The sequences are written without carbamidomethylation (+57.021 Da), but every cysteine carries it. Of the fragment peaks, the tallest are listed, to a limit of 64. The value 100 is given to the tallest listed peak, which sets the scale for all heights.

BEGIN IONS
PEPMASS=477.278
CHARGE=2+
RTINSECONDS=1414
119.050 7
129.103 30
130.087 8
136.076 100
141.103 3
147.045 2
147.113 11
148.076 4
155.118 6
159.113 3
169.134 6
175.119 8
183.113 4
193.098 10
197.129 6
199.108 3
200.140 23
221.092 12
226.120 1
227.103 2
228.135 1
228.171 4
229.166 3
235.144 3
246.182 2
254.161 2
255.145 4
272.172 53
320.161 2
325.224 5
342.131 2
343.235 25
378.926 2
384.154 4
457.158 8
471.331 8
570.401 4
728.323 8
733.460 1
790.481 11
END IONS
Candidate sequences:
1. YGYVKPVK	99%
PTMs: none | Backbone bonds with an ion: 7 of 7 | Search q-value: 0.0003 | Observed mass: 952.541 Da
Peak annotations: 129.103 (y1-H2O+); 130.087 (y1-NH3+); 136.076 (immonium Y); 147.113 (y1+); 169.134 (PV-CO internal); 193.098 (a2+); 197.129 (PV internal); 221.092 (b2+); 228.171 (y2-H2O+); 246.182 (y2+); 320.161 (GYV internal); 325.224 (y3-H2O+); 343.235 (y3+); 384.154 (b3+); 471.331 (y4+); 570.401 (y5+); 733.460 (y6+); 790.481 (y7+)

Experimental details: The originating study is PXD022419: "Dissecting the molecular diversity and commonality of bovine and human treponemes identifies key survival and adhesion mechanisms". Conditions of this sample: material: cell pellet. Digestion enzyme: trypsin. MS used: Q Exactive.